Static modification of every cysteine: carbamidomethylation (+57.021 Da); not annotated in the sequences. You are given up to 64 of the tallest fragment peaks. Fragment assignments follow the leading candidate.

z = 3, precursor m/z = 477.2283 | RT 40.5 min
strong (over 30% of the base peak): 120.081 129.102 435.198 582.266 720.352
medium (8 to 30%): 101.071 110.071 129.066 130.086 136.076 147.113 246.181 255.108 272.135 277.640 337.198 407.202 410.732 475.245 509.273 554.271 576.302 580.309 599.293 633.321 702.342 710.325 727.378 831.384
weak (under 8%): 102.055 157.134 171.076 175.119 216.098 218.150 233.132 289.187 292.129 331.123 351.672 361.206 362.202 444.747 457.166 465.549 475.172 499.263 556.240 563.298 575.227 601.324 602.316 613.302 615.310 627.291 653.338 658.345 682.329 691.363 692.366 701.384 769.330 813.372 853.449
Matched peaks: 147.113 is y1 +K; 246.181 is y2 +V; 361.206 is y3 +D; 576.302 is y5 +TN; 633.321 is y6 +G; 720.352 is y7 +S; 272.135 is b2 +DR; 435.198 is b3 +Y; 582.266 is b4 +F; 710.325 is b5 +Q; 129.102 is y1-H2O; 130.086 is y1-NH3; 615.310 is y6-H2O; 702.342 is y7-H2O; 351.672 is y7-H2O^2+; 831.384 is y8-NH3; 255.108 is b2-NH3; 407.202 is a3; 554.271 is a4; 682.329 is a5; 216.098 is internal QS; 331.123 is internal TND; 101.071 is Imm-Q; 120.081 is Imm-F; 136.076 is Imm-Y
Best candidate: DRYFQSGTNDVK, confident
Mods: none; Elemental formula: C61H92N18O22; Monoisotopic mass: 1428.6634 Da; Bonds covered: 9 of 11; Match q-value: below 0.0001; Protein's organism: Bacteroides intestinalis; Precursor neutral mass: 1428.663 Da; Residues the ladder does not order: D1-R2, T8-N9

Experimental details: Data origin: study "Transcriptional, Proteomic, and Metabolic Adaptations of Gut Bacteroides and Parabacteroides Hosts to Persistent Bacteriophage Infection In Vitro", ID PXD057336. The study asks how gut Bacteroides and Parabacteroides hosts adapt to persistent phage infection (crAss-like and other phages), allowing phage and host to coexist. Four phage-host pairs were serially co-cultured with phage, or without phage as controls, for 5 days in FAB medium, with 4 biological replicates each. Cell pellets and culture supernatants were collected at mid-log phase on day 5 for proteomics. Proteolysis was carried out with trypsin. The measurements used Orbitrap Exploris 480 as the mass spectrometer and HCD for fragmentation.